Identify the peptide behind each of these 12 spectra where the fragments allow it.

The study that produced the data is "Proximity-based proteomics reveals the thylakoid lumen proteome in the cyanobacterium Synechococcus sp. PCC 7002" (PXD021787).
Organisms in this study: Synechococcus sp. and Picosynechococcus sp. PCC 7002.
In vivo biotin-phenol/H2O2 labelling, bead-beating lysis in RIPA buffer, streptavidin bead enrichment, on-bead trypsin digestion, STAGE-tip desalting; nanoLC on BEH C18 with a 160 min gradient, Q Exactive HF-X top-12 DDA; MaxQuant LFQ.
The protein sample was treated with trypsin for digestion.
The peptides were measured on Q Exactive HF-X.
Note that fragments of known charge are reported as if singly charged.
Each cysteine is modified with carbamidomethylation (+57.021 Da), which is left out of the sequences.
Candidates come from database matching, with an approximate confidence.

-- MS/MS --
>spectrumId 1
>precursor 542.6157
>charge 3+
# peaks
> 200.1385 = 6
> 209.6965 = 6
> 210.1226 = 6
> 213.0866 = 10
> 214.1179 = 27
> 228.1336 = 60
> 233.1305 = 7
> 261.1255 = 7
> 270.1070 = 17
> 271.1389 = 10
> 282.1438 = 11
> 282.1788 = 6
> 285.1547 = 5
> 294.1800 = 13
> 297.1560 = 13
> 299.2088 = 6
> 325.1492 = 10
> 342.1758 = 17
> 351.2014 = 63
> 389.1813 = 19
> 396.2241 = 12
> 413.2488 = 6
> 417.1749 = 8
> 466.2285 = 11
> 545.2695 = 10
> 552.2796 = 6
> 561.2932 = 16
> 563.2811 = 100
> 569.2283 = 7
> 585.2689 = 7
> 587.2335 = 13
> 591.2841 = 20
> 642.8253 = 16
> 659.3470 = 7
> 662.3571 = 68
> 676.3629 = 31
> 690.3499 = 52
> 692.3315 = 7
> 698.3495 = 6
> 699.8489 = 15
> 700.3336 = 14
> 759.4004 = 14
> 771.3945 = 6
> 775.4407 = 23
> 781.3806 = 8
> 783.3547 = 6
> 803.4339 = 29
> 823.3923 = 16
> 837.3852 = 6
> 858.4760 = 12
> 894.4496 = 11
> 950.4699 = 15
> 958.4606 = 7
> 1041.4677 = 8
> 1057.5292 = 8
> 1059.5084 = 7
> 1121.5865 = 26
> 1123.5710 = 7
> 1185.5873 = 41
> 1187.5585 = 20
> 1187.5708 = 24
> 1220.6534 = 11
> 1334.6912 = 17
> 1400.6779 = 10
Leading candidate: not identified

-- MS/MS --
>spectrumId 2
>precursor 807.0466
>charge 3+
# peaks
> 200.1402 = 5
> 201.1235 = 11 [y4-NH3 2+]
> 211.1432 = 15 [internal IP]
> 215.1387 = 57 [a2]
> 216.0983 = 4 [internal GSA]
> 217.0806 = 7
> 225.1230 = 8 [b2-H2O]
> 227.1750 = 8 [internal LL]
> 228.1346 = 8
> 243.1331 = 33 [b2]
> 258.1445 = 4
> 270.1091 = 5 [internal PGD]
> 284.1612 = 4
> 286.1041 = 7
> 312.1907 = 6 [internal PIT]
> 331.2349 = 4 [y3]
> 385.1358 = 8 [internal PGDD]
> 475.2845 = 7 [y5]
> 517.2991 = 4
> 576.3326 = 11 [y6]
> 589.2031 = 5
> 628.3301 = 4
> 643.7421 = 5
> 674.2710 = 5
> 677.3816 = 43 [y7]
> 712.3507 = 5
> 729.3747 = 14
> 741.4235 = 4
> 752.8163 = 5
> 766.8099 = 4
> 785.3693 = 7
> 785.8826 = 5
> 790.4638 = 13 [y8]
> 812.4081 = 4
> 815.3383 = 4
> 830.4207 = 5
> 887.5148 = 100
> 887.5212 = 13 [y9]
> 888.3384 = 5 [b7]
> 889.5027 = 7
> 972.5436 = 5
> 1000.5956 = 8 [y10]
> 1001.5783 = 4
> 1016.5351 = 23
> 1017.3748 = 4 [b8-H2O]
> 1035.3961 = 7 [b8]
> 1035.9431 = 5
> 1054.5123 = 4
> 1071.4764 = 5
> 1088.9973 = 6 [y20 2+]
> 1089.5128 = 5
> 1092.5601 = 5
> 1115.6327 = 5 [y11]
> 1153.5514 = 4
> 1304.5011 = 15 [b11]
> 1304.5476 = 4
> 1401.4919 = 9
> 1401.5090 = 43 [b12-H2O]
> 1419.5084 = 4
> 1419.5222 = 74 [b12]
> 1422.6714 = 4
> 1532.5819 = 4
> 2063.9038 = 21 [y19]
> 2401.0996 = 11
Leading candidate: ELLSEYDFPGDDIPITTGSALK with a calcium ion in place of two protons (+37.947 Da); the site is not settled [90%]

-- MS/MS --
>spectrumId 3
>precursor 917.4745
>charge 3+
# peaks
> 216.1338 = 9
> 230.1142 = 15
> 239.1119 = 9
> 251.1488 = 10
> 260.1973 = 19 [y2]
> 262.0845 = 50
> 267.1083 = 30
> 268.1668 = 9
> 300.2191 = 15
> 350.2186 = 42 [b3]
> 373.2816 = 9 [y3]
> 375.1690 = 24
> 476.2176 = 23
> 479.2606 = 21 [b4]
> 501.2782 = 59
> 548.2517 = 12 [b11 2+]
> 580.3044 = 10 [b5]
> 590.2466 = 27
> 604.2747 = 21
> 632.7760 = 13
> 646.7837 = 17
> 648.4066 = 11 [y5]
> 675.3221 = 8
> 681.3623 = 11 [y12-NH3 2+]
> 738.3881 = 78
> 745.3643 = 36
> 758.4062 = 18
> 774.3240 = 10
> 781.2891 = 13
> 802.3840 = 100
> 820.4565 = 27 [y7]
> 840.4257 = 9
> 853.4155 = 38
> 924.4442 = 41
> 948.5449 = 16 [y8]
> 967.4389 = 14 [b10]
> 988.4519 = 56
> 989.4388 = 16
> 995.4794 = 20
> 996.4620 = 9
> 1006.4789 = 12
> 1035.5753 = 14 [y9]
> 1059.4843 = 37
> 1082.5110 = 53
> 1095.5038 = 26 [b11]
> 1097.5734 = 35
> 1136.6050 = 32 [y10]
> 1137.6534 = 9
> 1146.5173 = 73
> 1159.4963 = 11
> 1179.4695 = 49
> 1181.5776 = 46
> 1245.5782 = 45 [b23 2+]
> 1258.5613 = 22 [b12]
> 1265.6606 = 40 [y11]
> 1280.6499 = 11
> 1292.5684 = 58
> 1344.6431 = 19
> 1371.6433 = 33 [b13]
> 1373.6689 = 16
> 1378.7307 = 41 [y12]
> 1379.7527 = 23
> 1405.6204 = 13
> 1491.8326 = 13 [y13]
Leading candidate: VLHETGGGSEQYIIETSKGDQFLLK selected as M+1 [99%]

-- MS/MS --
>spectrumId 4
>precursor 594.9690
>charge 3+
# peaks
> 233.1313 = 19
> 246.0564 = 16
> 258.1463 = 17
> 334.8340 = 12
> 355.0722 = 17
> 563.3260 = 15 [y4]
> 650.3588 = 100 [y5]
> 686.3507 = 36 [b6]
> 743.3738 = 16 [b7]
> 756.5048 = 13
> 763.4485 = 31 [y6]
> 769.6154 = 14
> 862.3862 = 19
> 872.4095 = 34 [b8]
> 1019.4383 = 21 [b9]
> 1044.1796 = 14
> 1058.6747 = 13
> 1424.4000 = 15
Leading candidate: VRETAEGEM[Oxidation]ISQFIR selected as M+1 [90%]

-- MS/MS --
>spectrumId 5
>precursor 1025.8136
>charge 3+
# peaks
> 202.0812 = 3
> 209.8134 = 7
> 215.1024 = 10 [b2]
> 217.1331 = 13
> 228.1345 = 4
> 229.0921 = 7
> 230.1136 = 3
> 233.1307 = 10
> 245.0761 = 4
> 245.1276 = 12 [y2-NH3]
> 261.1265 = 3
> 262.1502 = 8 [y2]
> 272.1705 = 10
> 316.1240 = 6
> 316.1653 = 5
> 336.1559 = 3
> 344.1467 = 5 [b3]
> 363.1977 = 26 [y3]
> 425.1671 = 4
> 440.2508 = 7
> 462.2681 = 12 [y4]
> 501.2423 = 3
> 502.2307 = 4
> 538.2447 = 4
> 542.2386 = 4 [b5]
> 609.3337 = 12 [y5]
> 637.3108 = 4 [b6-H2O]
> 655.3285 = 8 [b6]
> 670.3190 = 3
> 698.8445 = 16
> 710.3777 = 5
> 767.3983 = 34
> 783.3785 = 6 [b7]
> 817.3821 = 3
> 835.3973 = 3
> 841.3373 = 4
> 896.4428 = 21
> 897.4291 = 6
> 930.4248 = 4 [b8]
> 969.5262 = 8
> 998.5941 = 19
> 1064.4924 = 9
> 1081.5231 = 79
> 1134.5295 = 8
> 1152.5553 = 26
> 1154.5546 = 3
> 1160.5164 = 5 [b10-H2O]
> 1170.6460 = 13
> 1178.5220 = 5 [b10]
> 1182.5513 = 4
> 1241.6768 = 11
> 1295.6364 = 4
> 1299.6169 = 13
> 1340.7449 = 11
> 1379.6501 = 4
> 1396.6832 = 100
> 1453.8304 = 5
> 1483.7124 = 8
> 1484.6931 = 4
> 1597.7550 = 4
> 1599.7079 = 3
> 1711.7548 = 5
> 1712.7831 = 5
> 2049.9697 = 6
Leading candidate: VDEPTLQM[Oxidation]TFAVNDSPFAGQEGNFVTSR selected as M+2 [85%]

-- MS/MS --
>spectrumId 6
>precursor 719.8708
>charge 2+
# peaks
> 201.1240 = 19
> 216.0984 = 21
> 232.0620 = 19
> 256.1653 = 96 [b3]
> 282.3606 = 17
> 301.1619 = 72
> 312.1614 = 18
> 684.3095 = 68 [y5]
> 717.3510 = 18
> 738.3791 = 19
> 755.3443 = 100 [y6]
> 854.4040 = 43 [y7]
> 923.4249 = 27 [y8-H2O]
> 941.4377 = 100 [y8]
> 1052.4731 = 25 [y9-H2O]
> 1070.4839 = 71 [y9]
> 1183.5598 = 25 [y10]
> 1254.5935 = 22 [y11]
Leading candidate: AIALESVAGAYW[Dioxidation]R [85%]

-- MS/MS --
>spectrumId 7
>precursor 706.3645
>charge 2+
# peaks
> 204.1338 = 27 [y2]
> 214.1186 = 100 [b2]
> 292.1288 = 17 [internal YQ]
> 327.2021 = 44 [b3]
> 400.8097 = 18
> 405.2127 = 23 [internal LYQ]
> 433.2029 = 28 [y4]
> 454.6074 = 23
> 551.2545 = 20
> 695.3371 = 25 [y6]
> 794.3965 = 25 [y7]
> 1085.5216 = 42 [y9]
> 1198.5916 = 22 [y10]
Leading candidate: NVLYQVVYNN[Deamidated]GK [90%] or NVLYQVVYN[Deamidated]NGK [5%]

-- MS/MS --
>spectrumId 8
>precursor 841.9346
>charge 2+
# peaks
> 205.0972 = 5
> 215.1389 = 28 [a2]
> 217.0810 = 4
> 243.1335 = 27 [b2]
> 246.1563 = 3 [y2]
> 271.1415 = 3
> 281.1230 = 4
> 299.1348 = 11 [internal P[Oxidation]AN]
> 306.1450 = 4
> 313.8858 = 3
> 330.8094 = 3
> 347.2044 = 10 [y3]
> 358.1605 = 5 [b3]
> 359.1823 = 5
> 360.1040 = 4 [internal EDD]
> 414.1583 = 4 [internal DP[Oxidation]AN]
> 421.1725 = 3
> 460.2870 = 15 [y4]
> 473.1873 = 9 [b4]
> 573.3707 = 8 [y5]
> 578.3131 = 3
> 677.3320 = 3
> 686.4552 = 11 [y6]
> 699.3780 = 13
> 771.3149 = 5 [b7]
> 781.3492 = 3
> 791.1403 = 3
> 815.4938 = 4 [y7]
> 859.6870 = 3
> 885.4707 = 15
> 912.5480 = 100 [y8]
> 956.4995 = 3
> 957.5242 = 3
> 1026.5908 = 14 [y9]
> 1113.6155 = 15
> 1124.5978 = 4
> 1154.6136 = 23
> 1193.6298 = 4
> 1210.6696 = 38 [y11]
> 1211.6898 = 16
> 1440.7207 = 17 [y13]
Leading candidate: LEDDP[Oxidation]ANPELILTAR [60%]

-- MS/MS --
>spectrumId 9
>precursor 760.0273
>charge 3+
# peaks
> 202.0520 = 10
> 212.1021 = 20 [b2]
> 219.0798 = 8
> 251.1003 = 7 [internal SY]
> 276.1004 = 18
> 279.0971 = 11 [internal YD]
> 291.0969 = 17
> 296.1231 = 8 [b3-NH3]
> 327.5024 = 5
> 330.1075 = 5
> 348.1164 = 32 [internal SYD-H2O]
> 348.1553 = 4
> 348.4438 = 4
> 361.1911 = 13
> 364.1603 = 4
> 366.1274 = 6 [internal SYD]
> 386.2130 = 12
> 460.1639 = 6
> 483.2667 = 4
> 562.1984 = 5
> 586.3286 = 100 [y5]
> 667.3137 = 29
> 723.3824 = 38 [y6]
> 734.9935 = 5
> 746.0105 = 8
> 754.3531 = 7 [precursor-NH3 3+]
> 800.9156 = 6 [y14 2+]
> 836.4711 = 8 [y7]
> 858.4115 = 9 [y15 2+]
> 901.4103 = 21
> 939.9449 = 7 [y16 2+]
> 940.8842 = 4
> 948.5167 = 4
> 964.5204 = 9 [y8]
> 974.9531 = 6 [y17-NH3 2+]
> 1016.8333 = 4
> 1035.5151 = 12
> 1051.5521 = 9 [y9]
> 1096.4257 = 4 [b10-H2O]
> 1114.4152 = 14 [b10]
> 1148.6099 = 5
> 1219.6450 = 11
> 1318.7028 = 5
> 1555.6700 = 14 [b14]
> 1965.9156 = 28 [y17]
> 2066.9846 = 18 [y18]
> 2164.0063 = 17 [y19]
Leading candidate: NPTSYDGELDLSQLHPNTVR plus a sodium ion in place of a proton (+21.982 Da), site not determined [90%]

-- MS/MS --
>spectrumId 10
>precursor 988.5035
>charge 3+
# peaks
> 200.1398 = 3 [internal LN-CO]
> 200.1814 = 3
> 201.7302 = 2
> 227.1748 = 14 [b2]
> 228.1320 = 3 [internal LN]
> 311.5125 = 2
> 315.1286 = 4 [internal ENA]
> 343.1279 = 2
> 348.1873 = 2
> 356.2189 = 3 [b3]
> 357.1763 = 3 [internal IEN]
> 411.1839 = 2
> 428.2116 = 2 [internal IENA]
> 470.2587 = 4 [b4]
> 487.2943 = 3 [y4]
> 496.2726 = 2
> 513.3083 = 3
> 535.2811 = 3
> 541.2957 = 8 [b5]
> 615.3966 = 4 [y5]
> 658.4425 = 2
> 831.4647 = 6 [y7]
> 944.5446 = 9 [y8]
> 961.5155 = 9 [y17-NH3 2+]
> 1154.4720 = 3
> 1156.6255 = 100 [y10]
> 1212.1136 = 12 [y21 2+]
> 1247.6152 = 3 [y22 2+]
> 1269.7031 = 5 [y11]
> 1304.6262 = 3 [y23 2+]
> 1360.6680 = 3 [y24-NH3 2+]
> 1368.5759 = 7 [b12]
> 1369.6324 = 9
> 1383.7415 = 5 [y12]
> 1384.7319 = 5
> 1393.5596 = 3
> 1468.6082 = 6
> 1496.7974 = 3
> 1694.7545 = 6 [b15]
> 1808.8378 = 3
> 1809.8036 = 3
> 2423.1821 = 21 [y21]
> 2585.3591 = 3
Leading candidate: IIENAPYDSVEDVLNIPDLSEKQLAR with a sodium ion in place of a proton (+21.982 Da) (unlocalised) [40%]

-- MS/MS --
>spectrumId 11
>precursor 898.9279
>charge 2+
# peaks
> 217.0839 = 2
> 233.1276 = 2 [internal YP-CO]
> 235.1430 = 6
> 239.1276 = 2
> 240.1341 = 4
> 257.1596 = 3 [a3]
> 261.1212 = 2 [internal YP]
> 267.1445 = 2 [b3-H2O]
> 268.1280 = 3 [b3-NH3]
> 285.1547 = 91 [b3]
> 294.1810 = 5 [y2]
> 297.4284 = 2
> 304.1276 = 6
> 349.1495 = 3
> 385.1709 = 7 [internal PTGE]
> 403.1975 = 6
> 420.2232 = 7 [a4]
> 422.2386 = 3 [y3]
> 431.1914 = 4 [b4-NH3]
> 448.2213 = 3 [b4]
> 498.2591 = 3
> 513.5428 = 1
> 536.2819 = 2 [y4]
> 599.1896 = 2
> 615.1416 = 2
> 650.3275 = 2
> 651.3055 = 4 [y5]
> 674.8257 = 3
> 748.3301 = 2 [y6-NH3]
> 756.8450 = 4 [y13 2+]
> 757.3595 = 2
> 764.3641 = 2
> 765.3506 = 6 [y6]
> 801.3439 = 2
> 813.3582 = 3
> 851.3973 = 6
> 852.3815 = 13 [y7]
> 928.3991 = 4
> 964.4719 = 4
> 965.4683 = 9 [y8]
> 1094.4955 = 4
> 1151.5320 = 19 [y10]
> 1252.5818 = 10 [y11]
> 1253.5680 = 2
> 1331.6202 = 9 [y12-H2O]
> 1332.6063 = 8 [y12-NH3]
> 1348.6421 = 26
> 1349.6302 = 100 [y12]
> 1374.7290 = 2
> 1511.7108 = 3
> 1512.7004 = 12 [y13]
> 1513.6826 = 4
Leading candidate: GQVYPTGELSNN[Deamidated]NQFK [55%] or GQVYPTGELSN[Deamidated]NNQFK [40%]

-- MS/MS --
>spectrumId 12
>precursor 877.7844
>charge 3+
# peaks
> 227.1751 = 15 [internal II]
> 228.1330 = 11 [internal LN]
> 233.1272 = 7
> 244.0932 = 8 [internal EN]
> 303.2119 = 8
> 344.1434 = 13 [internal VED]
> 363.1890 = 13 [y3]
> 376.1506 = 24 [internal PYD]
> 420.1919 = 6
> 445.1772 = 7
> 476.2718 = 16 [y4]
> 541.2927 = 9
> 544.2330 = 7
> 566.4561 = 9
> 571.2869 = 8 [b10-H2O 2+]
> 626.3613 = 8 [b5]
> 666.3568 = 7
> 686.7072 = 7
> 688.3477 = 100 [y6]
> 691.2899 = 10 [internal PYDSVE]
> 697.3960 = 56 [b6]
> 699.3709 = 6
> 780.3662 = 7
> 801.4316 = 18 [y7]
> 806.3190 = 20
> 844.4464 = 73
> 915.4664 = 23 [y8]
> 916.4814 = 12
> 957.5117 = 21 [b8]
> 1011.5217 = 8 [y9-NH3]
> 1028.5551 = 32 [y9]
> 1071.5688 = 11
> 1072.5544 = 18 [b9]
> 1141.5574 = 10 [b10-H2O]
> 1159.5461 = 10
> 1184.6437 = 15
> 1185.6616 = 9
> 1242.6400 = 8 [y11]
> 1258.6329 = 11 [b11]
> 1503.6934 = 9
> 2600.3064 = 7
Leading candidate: RIIENAPYDSVEDVLNIPDLSEK selected as M+2 [99%]